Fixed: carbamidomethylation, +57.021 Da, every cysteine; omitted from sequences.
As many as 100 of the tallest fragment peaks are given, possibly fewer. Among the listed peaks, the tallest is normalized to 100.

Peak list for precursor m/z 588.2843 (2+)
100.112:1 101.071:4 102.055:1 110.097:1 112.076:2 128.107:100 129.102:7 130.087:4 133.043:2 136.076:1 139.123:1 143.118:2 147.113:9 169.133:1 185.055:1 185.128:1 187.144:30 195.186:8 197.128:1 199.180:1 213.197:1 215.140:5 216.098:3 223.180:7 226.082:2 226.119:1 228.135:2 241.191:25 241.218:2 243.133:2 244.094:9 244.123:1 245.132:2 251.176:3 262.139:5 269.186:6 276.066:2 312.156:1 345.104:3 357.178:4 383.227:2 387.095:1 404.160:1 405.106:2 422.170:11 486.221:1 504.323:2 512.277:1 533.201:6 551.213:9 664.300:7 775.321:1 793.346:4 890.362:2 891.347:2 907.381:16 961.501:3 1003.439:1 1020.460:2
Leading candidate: [Acetyl]-LLNEIECDK
Confidence: good, 85%
Mods: acetylation on the N-terminus
Calculated mass: 1174.5540 Da
Mass error: +0.0 ppm
Species: Cupriavidus necator
Observed mass: 1174.554 Da
Fragment matches: 147.113 is y1+, 262.139 is y2+, 422.170 is y3+, 551.213 is y4+, 664.300 is y5+, 793.346 is y6+, 907.381 is y7+, 1020.460 is y8+, 269.186 is b2+, 383.227 is b3+, 512.277 is b4+, 129.102 is y1-H2O+, 130.087 is y1-NH3+, 404.160 is y3-H2O+, 533.201 is y4-H2O+, 775.321 is y6-H2O+, 890.362 is y7-NH3+, 1003.439 is y8-NH3+, 251.176 is b2-H2O+, 128.107 is a1+, 241.191 is a2+, 215.140 is int. EI-CO, 216.098 is int. NE-CO, 226.082 is int. NE-H2O, 228.135 is int. LN, 243.133 is int. EI, 244.094 is int. NE, 276.066 is int. CD, 357.178 is int. LNE, 387.095 is int. ECD-H2O, 405.106 is int. ECD, 486.221 is int. NEIE, 102.055 is imm. E, 133.043 is imm. C(cam)

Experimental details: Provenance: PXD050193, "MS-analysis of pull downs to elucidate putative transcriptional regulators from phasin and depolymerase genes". The sample derives from Cupriavidus necator H16. The sample: strain: Re2058/pCB113 (derived from H16); material: promoter pull-down eluate from crude protein extract; medium: mineral salts medium with canola oil and urea; treatment: promoter DNA pull-down. Proteins were digested with trypsin. Analysis was carried out on Q Exactive HF. Peaks come from MaxQuant's processed lists, in which most multiply charged fragments are given as 1+.